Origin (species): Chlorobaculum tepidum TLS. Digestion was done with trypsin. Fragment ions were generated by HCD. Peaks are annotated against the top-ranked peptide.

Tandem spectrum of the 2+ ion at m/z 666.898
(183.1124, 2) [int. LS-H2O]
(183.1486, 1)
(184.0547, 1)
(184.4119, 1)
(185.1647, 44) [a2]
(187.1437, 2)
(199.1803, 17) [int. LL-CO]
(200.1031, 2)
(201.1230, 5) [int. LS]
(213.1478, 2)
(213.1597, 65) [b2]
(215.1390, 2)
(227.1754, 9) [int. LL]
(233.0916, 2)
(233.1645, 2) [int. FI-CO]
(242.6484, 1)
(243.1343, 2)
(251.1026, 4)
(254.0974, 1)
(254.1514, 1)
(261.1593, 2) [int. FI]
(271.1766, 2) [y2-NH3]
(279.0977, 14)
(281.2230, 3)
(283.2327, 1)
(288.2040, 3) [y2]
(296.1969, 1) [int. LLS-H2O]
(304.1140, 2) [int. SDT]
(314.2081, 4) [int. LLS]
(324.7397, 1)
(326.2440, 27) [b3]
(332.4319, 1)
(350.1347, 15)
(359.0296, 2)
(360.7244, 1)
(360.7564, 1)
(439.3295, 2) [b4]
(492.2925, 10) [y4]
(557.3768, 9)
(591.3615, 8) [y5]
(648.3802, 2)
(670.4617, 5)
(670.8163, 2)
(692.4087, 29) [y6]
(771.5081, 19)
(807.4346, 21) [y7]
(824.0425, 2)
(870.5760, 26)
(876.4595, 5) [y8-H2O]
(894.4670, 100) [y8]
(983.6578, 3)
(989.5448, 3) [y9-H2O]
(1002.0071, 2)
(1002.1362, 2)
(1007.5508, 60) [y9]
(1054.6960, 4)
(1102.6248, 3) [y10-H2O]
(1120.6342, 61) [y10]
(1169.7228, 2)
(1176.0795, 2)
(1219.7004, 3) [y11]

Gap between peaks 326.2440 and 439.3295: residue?
Gap 113.0855: leucine or isoleucine (L/I), residue mass 113.0841.

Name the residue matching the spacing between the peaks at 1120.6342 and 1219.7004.
Subtraction gives 99.0662, which matches the residue mass of valine (V) (99.0684).

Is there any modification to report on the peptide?
No, none to report.

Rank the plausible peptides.
1. LVLLSDTVGFIR (confidence 99%)
Looks chimeric with: YDAIVTLGVIIR/2 at m/z 666.90, with 279.10 (b2), 350.13 (b3), 557.38 (y5), 670.46 (y6), 771.51 (y7), 870.58 (y8), 983.66 (y9), 1054.70 (y10), 1169.72 (y11)